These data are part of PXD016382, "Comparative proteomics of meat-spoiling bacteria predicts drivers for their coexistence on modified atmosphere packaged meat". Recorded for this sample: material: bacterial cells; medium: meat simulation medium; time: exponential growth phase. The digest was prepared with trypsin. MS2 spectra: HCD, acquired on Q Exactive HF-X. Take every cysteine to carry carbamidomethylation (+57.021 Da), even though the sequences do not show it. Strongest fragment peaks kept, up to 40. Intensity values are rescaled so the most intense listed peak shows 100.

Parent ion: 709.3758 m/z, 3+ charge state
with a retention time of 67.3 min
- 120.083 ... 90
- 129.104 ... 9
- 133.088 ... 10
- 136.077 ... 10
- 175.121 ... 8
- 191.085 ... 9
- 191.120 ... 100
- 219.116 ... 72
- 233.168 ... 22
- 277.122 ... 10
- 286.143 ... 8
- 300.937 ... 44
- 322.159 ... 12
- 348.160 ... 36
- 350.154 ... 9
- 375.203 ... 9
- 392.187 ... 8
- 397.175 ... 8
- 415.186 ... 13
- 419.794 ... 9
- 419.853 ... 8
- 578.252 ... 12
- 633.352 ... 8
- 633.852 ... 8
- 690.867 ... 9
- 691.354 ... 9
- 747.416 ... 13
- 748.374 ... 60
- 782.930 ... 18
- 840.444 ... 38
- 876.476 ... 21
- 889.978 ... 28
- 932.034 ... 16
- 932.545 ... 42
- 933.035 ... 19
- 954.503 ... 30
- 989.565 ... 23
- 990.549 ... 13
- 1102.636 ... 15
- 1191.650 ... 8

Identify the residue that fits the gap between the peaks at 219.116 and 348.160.
The step is 129.044; glutamate (E) has residue mass 129.043 and matches it.

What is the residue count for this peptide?
It contains 18 residues.

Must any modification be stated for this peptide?
No reportable modification.

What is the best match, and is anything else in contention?
AFEVDAIDYILKPFEAER (very high)

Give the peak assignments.
y(1) (175.121) | y(3) (375.203) | y(6) (748.374) | y(7) (876.476) | y(8) (989.565) | y(9) (1102.636) | y(10)(2+) (633.352) | y(11)(2+) (690.867) | y(12)(2+) (747.416) | y(13)(2+) (782.930) | y(14)(2+) (840.444) | y(15)(2+) (889.978) | y(16)(2+) (954.503) | b(2) (219.116) | b(3) (348.160) | a(2) (191.120) | int(FE) (277.122) | int(VDA) (286.143) | int(IDY) (392.187) | int(EVDA) (415.186) | F immonium (120.083) | Y immonium (136.077) | y(10)(2+) 13C (633.852)